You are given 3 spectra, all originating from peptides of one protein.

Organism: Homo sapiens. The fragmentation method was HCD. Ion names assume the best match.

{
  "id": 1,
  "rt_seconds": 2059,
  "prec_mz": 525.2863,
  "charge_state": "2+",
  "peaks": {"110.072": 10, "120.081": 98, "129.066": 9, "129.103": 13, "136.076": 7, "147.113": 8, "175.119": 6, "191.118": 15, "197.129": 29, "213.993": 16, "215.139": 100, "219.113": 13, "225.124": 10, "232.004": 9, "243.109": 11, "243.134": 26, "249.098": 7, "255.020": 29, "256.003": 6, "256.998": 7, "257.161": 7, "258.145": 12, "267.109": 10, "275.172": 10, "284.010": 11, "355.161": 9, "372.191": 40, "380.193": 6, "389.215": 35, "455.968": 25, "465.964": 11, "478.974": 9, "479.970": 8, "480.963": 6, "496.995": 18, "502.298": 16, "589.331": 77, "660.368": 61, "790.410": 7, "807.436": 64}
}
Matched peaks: y1 147.113; y2 275.172; y3 389.215; y4 502.298; y5 589.331; y6 660.368; y7 807.436; b2 243.134; y1-H2O 129.103; y2-H2O 257.161; y2-NH3 258.145; y7-NH3 790.410; b2-H2O 225.124; b3-H2O 372.191; a2 215.139; int FA-CO 191.118; int FA 219.113; int NQ 243.109; imm(F) 120.081
Assignment: EIFASINQK
Confidence: very high

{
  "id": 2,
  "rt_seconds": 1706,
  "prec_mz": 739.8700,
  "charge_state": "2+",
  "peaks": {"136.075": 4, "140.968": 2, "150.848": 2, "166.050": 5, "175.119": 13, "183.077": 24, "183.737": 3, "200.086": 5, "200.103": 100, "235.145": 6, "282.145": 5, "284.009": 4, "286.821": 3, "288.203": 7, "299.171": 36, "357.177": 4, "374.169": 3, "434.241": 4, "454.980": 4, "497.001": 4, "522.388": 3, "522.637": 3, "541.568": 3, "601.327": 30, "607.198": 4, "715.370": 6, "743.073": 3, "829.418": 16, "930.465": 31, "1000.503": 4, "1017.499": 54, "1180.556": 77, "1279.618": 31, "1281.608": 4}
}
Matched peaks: y1 175.119; y2 288.203; y5 601.327; y6 715.370; y7 829.418; y8 930.465; y9 1017.499; y10 1180.556; y11 1279.618; b2 200.103; b3 299.171; b2-NH3 183.077; b3-NH3 282.145; imm(Y) 136.075
Assignment: AQVYSTNNPSELR
Confidence: very high

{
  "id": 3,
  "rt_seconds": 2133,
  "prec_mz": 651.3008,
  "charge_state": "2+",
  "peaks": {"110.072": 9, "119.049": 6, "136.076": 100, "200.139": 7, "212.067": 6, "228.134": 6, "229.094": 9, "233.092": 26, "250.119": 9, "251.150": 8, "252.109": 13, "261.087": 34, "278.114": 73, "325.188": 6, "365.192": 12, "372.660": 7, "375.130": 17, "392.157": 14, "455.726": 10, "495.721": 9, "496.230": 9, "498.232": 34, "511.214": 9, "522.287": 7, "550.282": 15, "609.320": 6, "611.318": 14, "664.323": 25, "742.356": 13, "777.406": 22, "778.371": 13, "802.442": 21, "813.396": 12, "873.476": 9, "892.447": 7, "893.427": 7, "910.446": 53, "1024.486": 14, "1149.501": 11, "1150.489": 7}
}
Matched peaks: y4 498.232; y5 611.318; y6 742.356; y7 813.396; y8 910.446; y8²⁺ 455.726; y9 1024.486; b2 278.114; b3 392.157; y8-NH3 893.427; b2-NH3 261.087; b3-NH3 375.130; a2 250.119; int NI-CO 200.139; int NI 228.134; int NN 229.094; int LH 251.150; int HN 252.109; int LHN 365.192; int MLHN 496.230; int PAMLH 550.282; int PAMLHN 664.323; imm(H) 110.072; imm(Y) 136.076
Assignment: YNNPAMLHNID
Confidence: very high

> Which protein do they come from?
COP9 signalosome complex subunit 3 (COPS3, Q9UNS2).

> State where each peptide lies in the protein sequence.
AQVYSTNNPSELR (264-276), EIFASINQK (346-354), YNNPAMLHNID (367-377).

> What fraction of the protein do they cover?
33/423 residues (8%).